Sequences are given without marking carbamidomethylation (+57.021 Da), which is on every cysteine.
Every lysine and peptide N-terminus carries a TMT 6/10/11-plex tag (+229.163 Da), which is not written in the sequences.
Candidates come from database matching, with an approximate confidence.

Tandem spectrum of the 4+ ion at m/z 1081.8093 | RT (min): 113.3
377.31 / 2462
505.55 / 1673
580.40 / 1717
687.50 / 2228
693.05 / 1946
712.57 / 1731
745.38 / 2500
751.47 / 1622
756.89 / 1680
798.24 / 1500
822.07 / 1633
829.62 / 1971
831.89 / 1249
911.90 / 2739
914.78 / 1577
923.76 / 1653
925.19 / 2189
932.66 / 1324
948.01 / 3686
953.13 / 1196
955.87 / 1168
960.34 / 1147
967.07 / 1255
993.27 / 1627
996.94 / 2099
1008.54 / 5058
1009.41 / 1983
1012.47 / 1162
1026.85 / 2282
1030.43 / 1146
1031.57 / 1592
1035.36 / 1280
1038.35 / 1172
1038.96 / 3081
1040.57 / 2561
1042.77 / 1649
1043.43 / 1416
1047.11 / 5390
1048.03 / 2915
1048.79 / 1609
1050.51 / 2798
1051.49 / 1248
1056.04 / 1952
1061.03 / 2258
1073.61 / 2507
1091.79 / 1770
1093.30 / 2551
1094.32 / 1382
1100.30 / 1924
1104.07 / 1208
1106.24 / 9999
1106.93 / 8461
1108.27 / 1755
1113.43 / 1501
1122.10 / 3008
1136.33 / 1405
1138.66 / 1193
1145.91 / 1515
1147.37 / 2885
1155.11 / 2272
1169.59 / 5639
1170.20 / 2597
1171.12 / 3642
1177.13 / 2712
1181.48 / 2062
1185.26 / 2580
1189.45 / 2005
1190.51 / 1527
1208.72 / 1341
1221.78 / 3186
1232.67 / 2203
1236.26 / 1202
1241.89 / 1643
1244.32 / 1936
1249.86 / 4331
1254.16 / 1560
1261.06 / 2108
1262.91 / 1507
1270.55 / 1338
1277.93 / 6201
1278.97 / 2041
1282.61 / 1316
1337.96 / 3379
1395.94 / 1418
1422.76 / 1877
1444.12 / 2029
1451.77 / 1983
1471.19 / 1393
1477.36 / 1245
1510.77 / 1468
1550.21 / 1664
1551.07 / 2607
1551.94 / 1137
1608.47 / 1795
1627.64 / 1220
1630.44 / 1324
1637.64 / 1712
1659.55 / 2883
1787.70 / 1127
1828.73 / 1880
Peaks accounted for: 1008.54 [y10], 1050.51 [y20++], 1277.93 [y25++], 1471.19 [y29++], 377.31 [b1 +F], 1040.57 [b8], 1169.59 [b9 +E], 1232.67 [b23++], 1608.47 [b29++], 1510.77 [b13-H2O], 1104.07 [b20-H2O++], 1009.41 [y10 iso1]
Ranking: {"FPPGLEVAEQSSGELGPGNEPAAHSLWDLTPLSPAPLASR": "90%"}
Theoretical neutral mass: 4323.2015 Da
Intensity explained: 16%
Bond coverage: 9 of 39
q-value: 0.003
Species: Mus musculus

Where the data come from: The sample is from Mus musculus. Enzyme used for proteolysis: trypsin. The technique used to fragment the peptides was CID. Expect fragment mass errors of up to 0.5 m/z.